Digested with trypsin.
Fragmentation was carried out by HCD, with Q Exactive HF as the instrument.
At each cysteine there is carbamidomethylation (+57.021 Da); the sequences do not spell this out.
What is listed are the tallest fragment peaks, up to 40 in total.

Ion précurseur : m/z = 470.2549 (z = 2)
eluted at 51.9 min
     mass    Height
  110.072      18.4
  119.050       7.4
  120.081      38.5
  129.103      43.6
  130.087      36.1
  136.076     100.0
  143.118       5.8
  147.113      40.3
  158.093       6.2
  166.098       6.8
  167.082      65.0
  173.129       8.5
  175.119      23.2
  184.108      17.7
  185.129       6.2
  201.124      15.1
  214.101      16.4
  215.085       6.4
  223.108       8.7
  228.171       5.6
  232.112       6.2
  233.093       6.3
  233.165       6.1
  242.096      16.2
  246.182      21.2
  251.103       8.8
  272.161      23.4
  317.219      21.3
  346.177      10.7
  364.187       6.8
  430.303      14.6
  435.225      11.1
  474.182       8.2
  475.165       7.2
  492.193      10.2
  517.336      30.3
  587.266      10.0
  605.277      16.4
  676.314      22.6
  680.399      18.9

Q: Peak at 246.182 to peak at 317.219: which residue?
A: The spacing of 71.037 matches alanine (A), whose residue mass is 71.037.

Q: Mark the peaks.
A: 147.113 (y1 +K), 246.182 (y2 +V), 317.219 (y3 +A), 430.303 (y4 +L), 517.336 (y5 +S), 680.399 (y6 +Y), 129.103 (y1-18), 130.087 (y1-17), 228.171 (y2-18), 242.096 (b2-18), 492.193 (b4-18), 605.277 (b5-18), 676.314 (b6-18), 232.112 (a2), 173.129 (SL-28 internal), 185.129 (LA internal), 201.124 (SL internal), 223.108 (YS-28 internal), 233.093 (YS-18 internal), 251.103 (YS internal), 272.161 (SLA internal), 346.177 (YSL-18 internal), 364.187 (YSL internal), 435.225 (YSLA internal), 136.076 (imm Y)

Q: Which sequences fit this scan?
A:
1. QMYSLAVK - high, 99%